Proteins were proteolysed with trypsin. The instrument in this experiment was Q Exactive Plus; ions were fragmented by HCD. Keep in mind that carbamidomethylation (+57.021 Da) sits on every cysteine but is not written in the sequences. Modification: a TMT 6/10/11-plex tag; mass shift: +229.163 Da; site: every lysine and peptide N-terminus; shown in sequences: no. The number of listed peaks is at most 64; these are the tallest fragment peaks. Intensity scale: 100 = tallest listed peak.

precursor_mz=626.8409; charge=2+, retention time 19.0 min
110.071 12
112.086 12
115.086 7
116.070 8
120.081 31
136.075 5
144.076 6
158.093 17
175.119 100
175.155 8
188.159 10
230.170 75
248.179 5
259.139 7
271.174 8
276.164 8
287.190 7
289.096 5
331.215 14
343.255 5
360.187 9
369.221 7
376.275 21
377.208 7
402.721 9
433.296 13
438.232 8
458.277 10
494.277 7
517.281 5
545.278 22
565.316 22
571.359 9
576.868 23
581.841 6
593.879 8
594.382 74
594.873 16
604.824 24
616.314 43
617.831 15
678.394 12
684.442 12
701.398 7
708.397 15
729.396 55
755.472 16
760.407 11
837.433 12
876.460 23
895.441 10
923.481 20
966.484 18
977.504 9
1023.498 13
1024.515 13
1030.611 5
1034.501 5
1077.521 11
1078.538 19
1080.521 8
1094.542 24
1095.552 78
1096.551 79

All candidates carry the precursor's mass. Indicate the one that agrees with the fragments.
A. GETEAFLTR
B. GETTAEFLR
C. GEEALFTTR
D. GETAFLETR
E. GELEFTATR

Option C: GEEALFTTR. Matching b and y ions: 7 for A, 5 for B, 12 for C, 7 for D and 6 for E.

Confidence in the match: very high, 99%
Peaks accounted for: immonium R-NH3 112.086 | immonium F 120.081 | y1-NH3 158.093 | y1 175.119 | cleaved tag 230.170 | y2-NH3 259.139 | y2 276.164 | b1 287.190 | y3-NH3 360.187 | y3 377.208 | a3 517.281 | b3 545.278 | b4 616.314 | precursor-H2O²⁺ 617.831 | a5 701.398 | y6 708.397 | b5 729.396 | y7 837.433 | b6 876.460 | y8 966.484 | b7 977.504 | b8 1078.538